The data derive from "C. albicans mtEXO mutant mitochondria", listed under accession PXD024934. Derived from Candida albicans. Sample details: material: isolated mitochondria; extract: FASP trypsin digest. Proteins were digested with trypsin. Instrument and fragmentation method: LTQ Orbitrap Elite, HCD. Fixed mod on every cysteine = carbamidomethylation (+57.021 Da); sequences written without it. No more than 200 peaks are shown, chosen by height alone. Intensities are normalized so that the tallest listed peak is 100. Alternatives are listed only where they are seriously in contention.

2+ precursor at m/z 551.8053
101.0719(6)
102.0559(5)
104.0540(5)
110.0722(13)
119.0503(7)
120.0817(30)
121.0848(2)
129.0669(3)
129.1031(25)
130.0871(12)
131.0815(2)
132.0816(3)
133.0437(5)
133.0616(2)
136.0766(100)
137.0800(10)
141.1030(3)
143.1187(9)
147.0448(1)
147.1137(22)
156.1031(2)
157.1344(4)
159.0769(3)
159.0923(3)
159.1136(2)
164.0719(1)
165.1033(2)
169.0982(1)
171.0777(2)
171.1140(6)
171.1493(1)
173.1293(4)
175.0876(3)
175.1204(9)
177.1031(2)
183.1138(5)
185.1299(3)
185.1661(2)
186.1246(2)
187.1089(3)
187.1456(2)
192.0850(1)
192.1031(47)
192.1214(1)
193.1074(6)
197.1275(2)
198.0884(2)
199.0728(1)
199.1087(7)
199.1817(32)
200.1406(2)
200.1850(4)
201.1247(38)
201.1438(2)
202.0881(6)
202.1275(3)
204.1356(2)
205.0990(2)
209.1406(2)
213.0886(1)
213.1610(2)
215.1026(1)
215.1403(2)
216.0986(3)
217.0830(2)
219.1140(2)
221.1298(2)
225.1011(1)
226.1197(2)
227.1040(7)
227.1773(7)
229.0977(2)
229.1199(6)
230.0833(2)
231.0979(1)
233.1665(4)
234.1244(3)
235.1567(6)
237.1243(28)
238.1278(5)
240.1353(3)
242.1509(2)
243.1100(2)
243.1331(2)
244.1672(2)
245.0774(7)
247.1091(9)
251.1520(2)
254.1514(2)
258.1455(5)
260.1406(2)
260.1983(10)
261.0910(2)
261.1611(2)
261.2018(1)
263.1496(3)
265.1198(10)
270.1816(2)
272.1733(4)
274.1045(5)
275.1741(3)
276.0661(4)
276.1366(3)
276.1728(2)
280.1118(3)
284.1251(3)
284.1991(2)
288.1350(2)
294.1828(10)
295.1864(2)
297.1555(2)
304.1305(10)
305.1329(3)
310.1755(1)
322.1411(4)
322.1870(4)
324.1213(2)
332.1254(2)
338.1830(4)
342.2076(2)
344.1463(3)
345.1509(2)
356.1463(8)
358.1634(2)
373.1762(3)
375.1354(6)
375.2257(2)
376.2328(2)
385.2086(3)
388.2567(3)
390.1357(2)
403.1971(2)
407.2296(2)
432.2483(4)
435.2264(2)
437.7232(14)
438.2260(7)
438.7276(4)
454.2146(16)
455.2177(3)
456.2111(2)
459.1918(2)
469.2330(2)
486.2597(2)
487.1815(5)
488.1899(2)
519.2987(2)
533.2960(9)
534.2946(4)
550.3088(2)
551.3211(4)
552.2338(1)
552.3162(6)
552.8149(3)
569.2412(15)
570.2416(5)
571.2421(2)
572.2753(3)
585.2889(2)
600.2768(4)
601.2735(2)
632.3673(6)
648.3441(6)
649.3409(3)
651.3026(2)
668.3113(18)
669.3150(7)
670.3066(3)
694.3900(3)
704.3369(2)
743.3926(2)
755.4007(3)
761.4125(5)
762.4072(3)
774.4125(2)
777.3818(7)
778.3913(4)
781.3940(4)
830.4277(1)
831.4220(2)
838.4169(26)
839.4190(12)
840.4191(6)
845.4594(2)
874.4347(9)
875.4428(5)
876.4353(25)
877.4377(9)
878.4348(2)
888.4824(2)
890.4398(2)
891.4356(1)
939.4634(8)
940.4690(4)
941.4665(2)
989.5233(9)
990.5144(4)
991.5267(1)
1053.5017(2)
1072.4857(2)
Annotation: 102.06 [imm(E)], 129.10 [y1-H2O], 130.09 [y1-NH3], 147.11 [y1], 199.18 [a2], 200.19 [a2 iso1], 227.18 [b2], 258.15 [y5-H2O^2], 260.20 [y2], 261.20 [y2 iso1], 342.21 [b3], 375.23 [y3], 432.25 [y4], 486.26 [y9-H2O^2], 533.30 [y5], 632.37 [y6], 743.39 [y7-H2O], 761.41 [y7], 876.44 [y8], 877.44 [y8 iso1], 878.43 [y8 iso2], 989.52 [y9]
Likeliest peptide: ILDEVTGDLK
Confidence: 99%
Formula: C48H83N11O18
Theoretical neutral mass: 1101.5918 Da
Mass error: +3.9 ppm
Intensity explained: 18%
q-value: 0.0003
Source protein: peptidyl-tRNA hydrolase (CAALFM_CR01570WA, Q5A9C1)
Residues: 187-196
Order taken from the database: none
Likely co-fragmented peptide: YTGIVDCFK (2+), giving 265.12 [b2], 294.18 [y2], 322.14 [b3], 435.23 [b4], 454.21 [y3], 534.29 [b5], 569.24 [y4], 668.31 [y5], 781.39 [y6], 838.42 [y7], 939.46 [y8]